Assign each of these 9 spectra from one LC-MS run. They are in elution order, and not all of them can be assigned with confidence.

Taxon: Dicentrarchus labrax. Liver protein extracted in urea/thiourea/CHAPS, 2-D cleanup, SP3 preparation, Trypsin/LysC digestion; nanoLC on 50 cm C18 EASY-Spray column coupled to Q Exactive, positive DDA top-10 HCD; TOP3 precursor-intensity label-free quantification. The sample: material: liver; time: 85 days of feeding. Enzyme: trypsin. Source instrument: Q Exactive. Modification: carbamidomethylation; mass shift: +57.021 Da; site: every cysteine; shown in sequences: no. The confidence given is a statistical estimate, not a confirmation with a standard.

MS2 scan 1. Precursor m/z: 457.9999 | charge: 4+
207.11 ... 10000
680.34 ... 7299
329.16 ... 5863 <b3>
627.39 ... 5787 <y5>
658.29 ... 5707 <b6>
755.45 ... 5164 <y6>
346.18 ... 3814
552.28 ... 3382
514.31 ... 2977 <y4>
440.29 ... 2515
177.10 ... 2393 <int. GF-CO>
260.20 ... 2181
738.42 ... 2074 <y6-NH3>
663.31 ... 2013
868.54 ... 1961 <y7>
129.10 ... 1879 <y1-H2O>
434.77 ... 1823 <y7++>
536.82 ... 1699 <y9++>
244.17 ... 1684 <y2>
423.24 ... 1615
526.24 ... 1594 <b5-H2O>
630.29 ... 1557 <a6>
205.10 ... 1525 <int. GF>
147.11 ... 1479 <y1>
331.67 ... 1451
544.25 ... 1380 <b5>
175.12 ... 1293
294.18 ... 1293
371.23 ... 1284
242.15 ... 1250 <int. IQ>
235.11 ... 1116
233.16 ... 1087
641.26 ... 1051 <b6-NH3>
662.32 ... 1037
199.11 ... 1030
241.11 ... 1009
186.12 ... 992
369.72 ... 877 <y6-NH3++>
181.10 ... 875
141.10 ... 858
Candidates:
- RGDQSNVGFIQLNRPK [99%]
Stretches of unproven order: R1-D3, Q4-S5, G8-F9, N13-R14

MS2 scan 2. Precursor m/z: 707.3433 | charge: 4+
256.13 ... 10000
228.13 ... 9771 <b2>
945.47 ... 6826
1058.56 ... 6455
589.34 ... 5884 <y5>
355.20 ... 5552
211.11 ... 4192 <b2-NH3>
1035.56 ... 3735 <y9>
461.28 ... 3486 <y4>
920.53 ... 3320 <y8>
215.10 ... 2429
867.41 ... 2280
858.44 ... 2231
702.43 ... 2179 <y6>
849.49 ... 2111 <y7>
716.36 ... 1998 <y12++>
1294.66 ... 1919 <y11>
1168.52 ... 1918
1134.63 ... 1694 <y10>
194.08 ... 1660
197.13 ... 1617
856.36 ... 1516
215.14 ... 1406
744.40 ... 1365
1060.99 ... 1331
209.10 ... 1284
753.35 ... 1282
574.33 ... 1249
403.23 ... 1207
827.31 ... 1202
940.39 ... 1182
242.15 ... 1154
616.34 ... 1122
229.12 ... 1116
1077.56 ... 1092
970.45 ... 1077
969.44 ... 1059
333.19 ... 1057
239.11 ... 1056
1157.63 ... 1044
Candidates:
- VQISAAHTDEDIDHCVDAFIQTGRK [90%]
Stretches of unproven order: V1-Q2, I3-D13, T22-K25

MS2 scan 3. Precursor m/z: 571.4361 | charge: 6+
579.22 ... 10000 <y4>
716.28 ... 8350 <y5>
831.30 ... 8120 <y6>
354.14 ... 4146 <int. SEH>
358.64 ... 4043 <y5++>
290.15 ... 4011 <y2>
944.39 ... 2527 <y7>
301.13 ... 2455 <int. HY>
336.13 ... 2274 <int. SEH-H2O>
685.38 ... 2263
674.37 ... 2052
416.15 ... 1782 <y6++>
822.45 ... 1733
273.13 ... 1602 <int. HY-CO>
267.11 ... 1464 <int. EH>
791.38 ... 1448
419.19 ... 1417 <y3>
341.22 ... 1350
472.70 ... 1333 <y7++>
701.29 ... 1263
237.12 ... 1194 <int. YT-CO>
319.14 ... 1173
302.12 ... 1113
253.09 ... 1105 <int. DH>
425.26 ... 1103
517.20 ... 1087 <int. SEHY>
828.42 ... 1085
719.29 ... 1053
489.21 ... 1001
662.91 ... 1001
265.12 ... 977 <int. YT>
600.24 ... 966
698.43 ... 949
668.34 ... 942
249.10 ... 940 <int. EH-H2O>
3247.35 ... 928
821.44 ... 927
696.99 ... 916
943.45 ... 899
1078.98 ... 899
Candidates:
- IVSEHYTTYDKDNIRDITDSLIDHCEDR [60%]
- anything else [40%]

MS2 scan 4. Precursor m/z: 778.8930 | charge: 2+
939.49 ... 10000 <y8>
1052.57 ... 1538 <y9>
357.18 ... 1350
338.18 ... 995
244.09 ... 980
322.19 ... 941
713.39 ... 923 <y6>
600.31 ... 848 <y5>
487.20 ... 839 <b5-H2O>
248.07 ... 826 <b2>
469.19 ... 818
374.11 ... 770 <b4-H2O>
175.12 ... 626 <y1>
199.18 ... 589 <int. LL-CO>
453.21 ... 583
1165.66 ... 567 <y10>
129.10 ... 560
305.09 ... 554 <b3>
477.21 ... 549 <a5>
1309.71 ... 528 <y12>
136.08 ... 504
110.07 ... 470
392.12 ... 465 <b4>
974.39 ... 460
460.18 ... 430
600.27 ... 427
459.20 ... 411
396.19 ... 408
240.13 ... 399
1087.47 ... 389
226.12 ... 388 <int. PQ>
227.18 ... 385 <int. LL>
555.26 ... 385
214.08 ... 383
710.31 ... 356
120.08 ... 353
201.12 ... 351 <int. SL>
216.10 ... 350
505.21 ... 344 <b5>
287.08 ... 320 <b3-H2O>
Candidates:
- SCGSLLPELPQAER [99%]
Stretches of unproven order: S1-C2, P7-E8, P10-E13

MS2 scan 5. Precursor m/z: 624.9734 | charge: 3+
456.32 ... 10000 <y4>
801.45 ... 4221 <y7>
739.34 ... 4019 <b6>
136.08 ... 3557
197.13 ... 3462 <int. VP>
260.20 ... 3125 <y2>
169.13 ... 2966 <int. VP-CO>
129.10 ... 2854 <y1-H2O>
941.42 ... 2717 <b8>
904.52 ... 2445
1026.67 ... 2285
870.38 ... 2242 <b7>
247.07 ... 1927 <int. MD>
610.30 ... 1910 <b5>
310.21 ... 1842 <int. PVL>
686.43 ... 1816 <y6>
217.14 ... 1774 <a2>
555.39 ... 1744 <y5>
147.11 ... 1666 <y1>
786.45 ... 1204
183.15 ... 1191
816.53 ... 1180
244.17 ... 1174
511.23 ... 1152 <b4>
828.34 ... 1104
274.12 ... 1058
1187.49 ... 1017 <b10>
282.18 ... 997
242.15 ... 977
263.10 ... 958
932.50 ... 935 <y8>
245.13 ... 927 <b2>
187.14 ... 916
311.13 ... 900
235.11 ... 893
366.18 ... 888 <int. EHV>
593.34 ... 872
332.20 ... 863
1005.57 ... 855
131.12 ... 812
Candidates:
- IMEHVEMAMDMVPVLK [99%]
Stretches of unproven order: I1-M2, E3-H4, P13-V14

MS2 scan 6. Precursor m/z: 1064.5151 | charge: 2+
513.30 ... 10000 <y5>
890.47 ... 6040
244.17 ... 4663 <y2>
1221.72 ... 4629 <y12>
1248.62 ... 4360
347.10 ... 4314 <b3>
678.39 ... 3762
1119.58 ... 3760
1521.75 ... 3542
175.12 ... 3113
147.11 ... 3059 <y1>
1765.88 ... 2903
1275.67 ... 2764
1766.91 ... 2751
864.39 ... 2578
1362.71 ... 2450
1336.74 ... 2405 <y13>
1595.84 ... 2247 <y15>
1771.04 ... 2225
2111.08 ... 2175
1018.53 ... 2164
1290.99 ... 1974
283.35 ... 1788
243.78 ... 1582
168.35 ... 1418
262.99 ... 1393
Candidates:
- GECWCVDPLTGVQIPATPK [90%]
Stretches of unproven order: G1-C3, C5-V6, P8-I14, P15-T17

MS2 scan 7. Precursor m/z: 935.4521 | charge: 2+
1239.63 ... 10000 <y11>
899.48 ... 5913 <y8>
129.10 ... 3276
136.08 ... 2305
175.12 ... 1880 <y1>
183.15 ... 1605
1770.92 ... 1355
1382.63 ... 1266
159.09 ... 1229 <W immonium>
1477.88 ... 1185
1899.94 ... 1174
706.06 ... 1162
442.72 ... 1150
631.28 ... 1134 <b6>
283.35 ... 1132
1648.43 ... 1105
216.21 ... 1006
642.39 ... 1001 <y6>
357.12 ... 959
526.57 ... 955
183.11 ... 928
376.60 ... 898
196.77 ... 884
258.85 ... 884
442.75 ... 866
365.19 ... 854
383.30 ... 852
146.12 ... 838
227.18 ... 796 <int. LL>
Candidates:
- AGMELEPGWPCSGPLLR [90%]
Stretches of unproven order: A1-E6, P7-W9, P10-C11, S12-L16

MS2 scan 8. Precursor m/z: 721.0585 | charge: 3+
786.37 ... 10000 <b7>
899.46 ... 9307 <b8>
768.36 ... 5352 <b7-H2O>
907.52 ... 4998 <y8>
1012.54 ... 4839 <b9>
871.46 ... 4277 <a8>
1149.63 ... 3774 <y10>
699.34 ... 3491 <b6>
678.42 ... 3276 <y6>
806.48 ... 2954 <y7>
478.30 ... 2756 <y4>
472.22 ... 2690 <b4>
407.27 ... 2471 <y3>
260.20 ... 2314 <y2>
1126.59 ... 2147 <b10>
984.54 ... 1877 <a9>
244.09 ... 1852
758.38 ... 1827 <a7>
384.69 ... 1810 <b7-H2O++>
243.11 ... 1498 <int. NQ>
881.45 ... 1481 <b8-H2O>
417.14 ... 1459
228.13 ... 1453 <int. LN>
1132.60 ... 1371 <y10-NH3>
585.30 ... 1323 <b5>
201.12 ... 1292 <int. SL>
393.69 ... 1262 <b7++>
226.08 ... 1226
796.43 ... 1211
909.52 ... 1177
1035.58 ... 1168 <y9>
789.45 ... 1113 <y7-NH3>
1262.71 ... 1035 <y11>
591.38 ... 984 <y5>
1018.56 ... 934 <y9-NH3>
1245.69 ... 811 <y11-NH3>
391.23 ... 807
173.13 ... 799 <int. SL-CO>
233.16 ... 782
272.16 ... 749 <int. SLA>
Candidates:
- AREDLNSLLNQTQSLAFLK [99%]
Stretches of unproven order: A1-D4, L18-K19

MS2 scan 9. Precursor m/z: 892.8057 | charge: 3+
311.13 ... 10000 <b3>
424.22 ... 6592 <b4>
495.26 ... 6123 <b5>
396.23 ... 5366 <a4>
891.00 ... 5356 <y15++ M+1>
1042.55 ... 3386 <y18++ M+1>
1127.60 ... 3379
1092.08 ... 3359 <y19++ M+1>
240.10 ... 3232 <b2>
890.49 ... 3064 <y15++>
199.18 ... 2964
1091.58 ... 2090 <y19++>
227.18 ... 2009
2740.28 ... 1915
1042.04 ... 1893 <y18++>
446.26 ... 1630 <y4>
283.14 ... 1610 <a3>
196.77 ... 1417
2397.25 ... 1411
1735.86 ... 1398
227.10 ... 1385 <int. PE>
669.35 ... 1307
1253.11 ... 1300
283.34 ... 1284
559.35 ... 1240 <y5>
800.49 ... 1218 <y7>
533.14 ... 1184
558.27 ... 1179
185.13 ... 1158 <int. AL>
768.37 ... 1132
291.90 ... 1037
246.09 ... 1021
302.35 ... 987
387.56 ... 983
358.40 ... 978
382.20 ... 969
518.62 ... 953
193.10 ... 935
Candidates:
- (-17.03)-QQALAVSTDPEHRFELALQLGELK [90%]
Stretches of unproven order: Q1-Q2, S7-D9, P10-A17, L18-Q19, G21-K24